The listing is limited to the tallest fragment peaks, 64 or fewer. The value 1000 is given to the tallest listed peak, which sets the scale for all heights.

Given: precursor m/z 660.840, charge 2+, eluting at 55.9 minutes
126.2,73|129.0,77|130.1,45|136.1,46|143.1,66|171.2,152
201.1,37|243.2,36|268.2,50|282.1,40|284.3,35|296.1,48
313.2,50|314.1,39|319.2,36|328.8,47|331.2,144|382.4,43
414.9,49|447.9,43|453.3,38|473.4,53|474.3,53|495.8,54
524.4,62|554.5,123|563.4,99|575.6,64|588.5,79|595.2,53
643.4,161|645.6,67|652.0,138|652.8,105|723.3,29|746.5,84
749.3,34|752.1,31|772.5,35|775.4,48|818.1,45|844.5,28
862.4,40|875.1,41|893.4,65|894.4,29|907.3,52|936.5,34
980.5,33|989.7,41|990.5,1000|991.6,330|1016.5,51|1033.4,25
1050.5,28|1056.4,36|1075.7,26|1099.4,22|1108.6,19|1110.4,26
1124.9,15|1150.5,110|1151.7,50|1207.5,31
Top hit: [Acetyl]-KC[Carbamidomethyl]PFTGNVSIR - fair; alternatively K[Acetyl]C[Carbamidomethyl]PFTGNVSIR - speculative
Neutral mass: 1319.665 Da
Ion assignments, taking the likeliest candidate:
y9+	990.5
y9+ 13C	991.6
b1+	171.2
b2+	331.2
parent-H2O++	652.0
y10+	1150.5
parent-NH3++	652.8
y7+	746.5
y5+	588.5
a1+	143.1
y8+	893.4
y9++	495.8
y4+	474.3
b9-NH3+	1016.5
y10+ 13C	1151.7
b2-H2O+	313.2
y8+ 13C	894.4
b9+	1033.4

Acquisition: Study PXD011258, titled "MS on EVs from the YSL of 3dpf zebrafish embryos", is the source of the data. organism=Danio rerio. Digestion: trypsin. Fragmentation by HCD; spectra measured on LTQ Orbitrap. Fragment m/z values are accurate only to about 0.5.